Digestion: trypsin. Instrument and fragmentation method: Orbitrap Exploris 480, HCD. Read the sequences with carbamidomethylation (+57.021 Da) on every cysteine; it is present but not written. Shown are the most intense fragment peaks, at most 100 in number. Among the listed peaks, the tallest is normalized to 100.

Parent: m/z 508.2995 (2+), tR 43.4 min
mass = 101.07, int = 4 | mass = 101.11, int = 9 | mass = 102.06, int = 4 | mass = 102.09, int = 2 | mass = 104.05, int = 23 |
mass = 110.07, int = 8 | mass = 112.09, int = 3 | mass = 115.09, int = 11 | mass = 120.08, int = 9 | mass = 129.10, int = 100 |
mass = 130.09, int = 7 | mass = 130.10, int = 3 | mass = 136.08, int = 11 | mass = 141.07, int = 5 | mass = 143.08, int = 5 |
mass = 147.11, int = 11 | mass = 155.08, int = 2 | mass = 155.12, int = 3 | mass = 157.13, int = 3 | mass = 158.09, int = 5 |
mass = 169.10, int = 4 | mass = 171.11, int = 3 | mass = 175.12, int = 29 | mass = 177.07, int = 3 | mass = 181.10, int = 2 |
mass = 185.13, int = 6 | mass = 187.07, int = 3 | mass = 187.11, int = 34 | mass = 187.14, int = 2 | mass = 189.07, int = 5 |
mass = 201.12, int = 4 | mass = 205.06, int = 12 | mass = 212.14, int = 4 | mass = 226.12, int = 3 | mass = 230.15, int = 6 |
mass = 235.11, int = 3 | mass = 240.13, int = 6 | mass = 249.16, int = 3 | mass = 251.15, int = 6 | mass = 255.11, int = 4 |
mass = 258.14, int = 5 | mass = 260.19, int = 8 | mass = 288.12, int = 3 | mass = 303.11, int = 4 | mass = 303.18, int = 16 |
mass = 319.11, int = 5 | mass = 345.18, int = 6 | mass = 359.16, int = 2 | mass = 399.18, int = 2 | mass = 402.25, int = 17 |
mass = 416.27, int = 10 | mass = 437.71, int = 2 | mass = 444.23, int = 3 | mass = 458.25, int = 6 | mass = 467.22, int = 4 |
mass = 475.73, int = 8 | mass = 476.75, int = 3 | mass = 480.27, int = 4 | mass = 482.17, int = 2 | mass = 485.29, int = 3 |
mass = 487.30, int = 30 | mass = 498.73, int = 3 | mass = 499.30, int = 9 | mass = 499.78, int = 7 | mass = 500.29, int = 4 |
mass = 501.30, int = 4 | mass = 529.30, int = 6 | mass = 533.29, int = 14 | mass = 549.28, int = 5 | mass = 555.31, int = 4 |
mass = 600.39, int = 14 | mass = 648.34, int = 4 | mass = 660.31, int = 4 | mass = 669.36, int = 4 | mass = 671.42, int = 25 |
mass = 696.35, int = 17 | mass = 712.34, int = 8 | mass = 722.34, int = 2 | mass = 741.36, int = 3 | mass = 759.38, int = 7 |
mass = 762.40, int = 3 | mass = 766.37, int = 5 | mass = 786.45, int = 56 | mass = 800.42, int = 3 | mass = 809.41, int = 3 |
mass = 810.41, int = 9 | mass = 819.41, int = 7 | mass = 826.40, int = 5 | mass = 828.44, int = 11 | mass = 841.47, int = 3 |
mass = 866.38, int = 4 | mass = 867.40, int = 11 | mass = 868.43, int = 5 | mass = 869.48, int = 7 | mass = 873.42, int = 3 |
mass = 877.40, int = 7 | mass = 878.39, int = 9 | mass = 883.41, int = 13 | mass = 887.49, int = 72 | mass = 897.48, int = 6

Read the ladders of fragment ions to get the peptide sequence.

Neutral precursor mass: 1014.584 Da, from m/z 508.2995 at charge 2+.

Reading from the C-terminal end, the y series starts at water plus a proton (19.018):
y1 175.12: +156.10 = R
y ion 416.27: +241.15 = a gap (could be L/I + Q, in either order)
y ion 487.30: +71.03 = A
y ion 600.39: +113.09 = L/I
y ion 671.42: +71.03 = A
y ion 786.45: +115.03 = D
y ion 887.49: +101.04 = T
Beyond the last y ion, up to the whole peptide (MH+): 128.10 = K

The b ions, taken from the N-terminus, build up from a proton (1.007):
b2 230.15: +229.14 = a gap (could be K + T, in either order)
b3 345.18: +115.03 = D
b5 529.30: +184.12 = a gap (could be A + L/I, in either order)
b ion 841.47: +312.17 = a stretch of undetermined residues
From: last b ion; to: whole peptide (MH+ - H2O); difference: 156.11 = R

Combined: KTDALA<gap 241.15>R. These steps give only the mass of each gap. Each L may be isoleucine.

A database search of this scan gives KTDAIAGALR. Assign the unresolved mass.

GAL weighs 241.143, for the gap of 241.15.
Calculated mass 1014.582 Da; observed 1014.584 Da.

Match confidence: high, 99%
Assignments: 175.12: y1 | 416.27: y4 | 487.30: y5 | 600.39: y6 | 671.42: y7 | 786.45: y8 | 887.49: y9 | 230.15: b2 | 345.18: b3 | 529.30: b5 | 841.47: b9 | 158.09: y1-NH3 | 869.48: y9-H2O | 212.14: b2-H2O | 399.18: b4-NH3 | 101.11: a1 | 501.30: a5 | 499.78: precursor-NH3++ | 288.12: int. TDA | 112.09: imm. R-NH3
Further peaks fit a co-eluting peptide: M(ox)GNYMVQR, 2+, precursor 507.73. Ions: 205.06: b2 | 303.18: y2 | 319.11: b3 | 402.25: y3 | 482.17: b4 | 533.29: y4 | 696.35: y5